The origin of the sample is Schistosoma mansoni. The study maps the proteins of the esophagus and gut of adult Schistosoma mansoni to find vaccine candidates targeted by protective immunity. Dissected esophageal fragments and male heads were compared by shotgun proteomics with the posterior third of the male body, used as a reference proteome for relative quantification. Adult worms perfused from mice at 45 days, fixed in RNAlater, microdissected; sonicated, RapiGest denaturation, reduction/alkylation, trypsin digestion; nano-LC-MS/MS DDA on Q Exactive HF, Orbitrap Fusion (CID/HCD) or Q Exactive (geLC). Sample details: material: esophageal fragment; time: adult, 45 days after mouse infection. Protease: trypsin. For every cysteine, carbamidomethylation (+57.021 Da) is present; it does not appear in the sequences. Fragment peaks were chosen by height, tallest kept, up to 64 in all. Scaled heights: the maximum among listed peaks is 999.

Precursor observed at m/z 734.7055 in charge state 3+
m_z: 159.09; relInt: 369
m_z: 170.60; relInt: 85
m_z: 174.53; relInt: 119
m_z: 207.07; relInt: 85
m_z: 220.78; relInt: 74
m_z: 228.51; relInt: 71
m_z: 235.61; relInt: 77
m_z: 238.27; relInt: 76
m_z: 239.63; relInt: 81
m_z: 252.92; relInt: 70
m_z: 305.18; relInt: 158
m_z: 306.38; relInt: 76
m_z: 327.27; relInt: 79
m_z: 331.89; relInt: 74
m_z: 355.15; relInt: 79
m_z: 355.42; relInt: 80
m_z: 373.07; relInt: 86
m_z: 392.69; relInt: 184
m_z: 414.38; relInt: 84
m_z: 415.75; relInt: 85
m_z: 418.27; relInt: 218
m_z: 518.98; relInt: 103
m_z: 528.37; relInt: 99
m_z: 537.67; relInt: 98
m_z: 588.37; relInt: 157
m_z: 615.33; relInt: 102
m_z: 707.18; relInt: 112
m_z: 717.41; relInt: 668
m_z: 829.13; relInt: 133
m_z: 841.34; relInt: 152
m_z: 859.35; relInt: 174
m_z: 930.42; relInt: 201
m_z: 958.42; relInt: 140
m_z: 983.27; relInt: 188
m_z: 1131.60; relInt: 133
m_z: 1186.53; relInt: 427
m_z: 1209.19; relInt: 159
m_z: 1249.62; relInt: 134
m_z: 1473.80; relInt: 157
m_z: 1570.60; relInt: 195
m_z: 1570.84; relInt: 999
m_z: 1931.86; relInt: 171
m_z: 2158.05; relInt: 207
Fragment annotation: 305.18 = y3+ +GTK; 418.27 = y4+ +L; 588.37 = y6+ +AV; 717.41 = y7+ +E; 415.75 = y8++ +I; 1131.60 = y10+ +DW; 859.35 = b7+; 958.42 = b8+ +V; 1186.53 = b10+ +LD; 841.34 = b7-H2O+; 930.42 = a8+; 159.09 = Imm-W
Proposed peptide: DRDQEQSVLDWIEAVLGTK, probability 99%
Calculated mass: 2201.0964 Da; Intensity explained: 40%; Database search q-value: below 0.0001; Measured neutral mass: 2201.095 Da; Order taken from the database: D1-S7, A14-V15, G17-K19